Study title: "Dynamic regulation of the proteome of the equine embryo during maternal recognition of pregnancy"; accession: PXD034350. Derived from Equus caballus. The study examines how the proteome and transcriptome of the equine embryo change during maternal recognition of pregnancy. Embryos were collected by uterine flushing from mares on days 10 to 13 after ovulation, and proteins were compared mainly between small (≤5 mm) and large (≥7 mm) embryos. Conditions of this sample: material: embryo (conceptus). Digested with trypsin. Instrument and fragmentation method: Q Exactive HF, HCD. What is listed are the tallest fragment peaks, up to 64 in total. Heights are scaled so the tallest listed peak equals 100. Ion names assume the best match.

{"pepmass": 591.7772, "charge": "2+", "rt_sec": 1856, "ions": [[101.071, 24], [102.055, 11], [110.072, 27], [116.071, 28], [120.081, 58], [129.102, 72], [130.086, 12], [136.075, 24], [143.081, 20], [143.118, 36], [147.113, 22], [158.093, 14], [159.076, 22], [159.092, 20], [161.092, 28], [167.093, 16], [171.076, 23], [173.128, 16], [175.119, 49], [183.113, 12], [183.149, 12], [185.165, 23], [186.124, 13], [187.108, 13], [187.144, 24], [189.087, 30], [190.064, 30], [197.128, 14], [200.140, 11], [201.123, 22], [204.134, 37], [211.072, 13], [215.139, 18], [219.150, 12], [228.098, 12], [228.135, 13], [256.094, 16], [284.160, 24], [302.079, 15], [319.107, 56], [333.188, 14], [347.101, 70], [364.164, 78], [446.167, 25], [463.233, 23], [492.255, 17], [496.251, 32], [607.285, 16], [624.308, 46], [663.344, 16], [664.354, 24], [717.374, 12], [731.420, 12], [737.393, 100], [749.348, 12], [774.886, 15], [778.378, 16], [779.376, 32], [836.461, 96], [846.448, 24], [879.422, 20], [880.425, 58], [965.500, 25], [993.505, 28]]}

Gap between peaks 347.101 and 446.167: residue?
gap=99.066; residue=valine (V); residue mass=99.068

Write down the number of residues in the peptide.
A total of 9 residues.

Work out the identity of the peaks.
737.393	y6
836.461	y7
347.101	b2
319.107	a2
175.119	y1
624.308	y5
496.251	y4
190.064	a1
446.167	b3
965.500	y8
136.075	immonium Y
101.071	immonium Q
607.285	y5-NH3
333.188	y3
158.093	y1-NH3
102.055	immonium E

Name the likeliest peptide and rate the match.
[Carbamidomethyl]-C[Carbamidomethyl]EVLQYSAR (prob. 85%); or C[Carbamidomethyl]E[Carbamidomethyl]VLQYSAR (prob. 5%)

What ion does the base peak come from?
m/z 737.393 is assigned as y6, that is, the last 6 residues (LQYSAR), charge 1+.

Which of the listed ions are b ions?
b2 and b3.